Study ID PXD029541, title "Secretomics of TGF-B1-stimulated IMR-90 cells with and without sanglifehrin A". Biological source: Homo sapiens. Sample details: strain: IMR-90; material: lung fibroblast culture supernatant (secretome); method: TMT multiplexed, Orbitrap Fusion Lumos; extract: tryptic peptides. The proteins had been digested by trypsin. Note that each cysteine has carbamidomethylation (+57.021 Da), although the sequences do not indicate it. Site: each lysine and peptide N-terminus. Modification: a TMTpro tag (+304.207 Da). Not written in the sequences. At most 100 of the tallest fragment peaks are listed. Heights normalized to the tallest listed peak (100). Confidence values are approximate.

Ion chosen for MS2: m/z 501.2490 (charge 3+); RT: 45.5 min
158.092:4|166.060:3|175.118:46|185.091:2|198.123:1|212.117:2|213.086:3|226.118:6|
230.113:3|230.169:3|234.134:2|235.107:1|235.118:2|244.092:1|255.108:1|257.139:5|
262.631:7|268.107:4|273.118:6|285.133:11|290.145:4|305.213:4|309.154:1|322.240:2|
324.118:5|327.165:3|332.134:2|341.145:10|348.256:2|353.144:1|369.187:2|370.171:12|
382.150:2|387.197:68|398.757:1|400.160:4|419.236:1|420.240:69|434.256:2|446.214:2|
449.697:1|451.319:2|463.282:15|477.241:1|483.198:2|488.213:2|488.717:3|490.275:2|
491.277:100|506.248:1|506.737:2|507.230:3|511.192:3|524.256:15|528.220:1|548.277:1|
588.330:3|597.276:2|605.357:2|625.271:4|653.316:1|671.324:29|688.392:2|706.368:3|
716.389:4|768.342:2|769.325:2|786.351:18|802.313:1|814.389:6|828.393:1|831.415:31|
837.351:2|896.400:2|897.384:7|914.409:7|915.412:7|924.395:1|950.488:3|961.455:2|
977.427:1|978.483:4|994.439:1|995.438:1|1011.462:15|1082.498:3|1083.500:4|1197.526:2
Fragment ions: 175.118 [y1]; 290.145 [y2]; 387.197 [y3]; 524.256 [y4]; 262.631 [y4++]; 671.324 [y5]; 786.351 [y6]; 914.409 [y7]; 1011.462 [y8]; 1082.498 [y9]; 420.240 [b1]; 491.277 [b2]; 588.330 [b3]; 716.389 [b4]; 831.415 [b5]; 978.483 [b6]; 158.092 [y1-NH3]; 273.118 [y2-NH3]; 369.187 [y3-H2O]; 370.171 [y3-NH3]; 506.248 [y4-H2O]; 507.230 [y4-NH3]; 653.316 [y5-H2O]; 768.342 [y6-H2O]; 769.325 [y6-NH3]; 896.400 [y7-H2O]; 897.384 [y7-NH3]; 994.439 [y8-NH3]; 814.389 [b5-NH3]; 961.455 [b6-NH3]; 463.282 [a2]; 688.392 [a4]; 950.488 [a6]; 185.091 [internal PD-CO]; 198.123 [internal PQ-CO]; 213.086 [internal PD]; 226.118 [internal PQ]; 235.118 [internal HP]; 244.092 [internal QD]; 257.139 [internal FH-CO]; 285.133 [internal FH]; 341.145 [internal PQD]; 400.160 [internal DFH]; 488.213 [internal PQDF]; 528.220 [internal QDFH]; 625.271 [internal PQDFH]; 305.213 [cleaved tag]; 915.412 [y7 13C]; 995.438 [y8-NH3 13C]
Ranking:
1. DAPQDFHPDR, 99%
Modifications: only the fixed ones
Precursor mass error: -2.0 ppm
Intensity explained: 87%
Cleavages seen: 9 of 9
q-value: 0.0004
Source protein: Filamin-A (FLNA, P21333)
Position in protein: 665-674
Species: Homo sapiens
Observed mass: 1500.725 Da
Order not fixed by the main ion series: none